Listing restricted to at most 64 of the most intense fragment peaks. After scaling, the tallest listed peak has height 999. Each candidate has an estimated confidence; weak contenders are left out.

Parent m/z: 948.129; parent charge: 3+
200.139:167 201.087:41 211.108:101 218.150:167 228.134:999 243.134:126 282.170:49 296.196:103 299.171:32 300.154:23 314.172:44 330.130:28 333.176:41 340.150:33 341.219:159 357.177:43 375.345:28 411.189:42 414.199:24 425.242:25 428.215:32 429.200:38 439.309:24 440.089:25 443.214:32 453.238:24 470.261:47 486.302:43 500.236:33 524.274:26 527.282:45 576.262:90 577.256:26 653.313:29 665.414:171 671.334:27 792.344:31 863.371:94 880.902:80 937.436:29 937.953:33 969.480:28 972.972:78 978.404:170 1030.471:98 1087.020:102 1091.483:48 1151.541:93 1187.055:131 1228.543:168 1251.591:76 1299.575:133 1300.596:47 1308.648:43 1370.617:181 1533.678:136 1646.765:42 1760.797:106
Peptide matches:
- LNIEAELDAINLYAAHIDATDNEDAK: very high, 99%
Formula: C122H192N32O46 | Calculated monoisotopic mass: 2841.3668 Da | Cleavages seen: 21 of 25 | Protein match: Encapsulin nanocompartment cargo protein EncC (encC, Q1D3Y8) | Organism: Myxococcus xanthus | Precursor neutral mass: 2841.365 Da
Labelled peaks:
m/z 200.139: a2
m/z 201.087: internal EA
m/z 211.108: b2-NH3
m/z 218.150: y2
m/z 228.134: b2
m/z 243.134: internal IE
m/z 299.171: internal AIN
m/z 300.154: internal LDA
m/z 314.172: internal IEA
m/z 330.130: internal EAE
m/z 333.176: y3
m/z 341.219: b3
m/z 357.177: internal NIE
m/z 414.199: internal DAIN
m/z 428.215: internal NIEA
m/z 429.200: internal AELD
m/z 443.214: internal IEAE
m/z 453.238: b4-NH3
m/z 470.261: b4
m/z 524.274: b5-NH3
m/z 576.262: y5
m/z 653.313: b6-NH3
m/z 792.344: y7
m/z 863.371: y8
m/z 880.902: y16++
m/z 937.436: y17++
m/z 969.480: b9
m/z 972.972: y18++
m/z 978.404: y9
m/z 1030.471: y19++
m/z 1087.020: y20++
m/z 1091.483: y10
m/z 1151.541: y21++
m/z 1187.055: y22++
m/z 1228.543: y11
m/z 1251.591: y23++
m/z 1299.575: y12
m/z 1370.617: y13
m/z 1533.678: y14
m/z 1646.765: y15
m/z 1760.797: y16

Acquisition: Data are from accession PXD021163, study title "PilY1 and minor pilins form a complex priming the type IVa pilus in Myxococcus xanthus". Origin (species): Myxococcus xanthus DK 1622. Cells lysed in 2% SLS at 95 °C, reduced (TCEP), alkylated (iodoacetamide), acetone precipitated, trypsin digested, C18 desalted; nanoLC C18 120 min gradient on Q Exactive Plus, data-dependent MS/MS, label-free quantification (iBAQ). Recorded for this sample: strain: DK1622 derivative. Protein cleavage by trypsin.